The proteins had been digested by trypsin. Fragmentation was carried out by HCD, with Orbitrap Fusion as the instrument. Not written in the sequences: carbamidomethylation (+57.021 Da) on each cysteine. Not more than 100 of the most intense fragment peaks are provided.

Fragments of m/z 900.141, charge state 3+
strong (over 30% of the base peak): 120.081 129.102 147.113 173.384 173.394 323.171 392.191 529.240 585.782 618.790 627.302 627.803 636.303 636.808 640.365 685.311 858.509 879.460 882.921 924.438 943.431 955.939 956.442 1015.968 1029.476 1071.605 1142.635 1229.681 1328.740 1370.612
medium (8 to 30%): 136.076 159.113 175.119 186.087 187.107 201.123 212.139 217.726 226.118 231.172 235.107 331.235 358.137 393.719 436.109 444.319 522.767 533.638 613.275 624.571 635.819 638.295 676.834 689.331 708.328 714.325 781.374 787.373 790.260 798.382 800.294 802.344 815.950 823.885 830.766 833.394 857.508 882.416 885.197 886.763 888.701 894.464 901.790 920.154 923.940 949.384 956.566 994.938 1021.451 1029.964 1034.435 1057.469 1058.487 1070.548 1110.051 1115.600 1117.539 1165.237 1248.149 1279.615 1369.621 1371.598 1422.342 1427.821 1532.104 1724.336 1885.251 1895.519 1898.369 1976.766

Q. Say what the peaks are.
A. [(147.113, "y1+ +K"), (331.235, "y3+ +AI"), (444.319, "y4+ +L"), (857.508, "y8+"), (956.566, "y9+ +V"), (1071.605, "y10+ +D"), (1142.635, "y11+ +A"), (1229.681, "y12+ +S"), (1328.740, "y13+ +V"), (1427.821, "y14+ +V"), (613.275, "b6+"), (714.325, "b7+ +T"), (943.431, "b9+ +TQ"), (1057.469, "b10+ +N"), (529.240, "b10++"), (585.782, "b11++ +L"), (636.303, "b12++ +T"), (129.102, "y1-H2O+"), (627.302, "b12-H2O++"), (627.803, "b12-NH3++"), (676.834, "b13-H2O++"), (1029.476, "a10+"), (894.464, "precursor-NH3+++"), (636.808, "b12++ 13C")]

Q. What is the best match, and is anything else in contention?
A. M[+15.9949]GHVTATTQNLTVVSADVENGILAIK, probability 0.99

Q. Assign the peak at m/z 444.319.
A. The peak at m/z 444.319 comes from y4+, that is, the last 4 residues (LAIK), charge 1+.

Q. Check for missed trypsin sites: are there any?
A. The peptide contains none.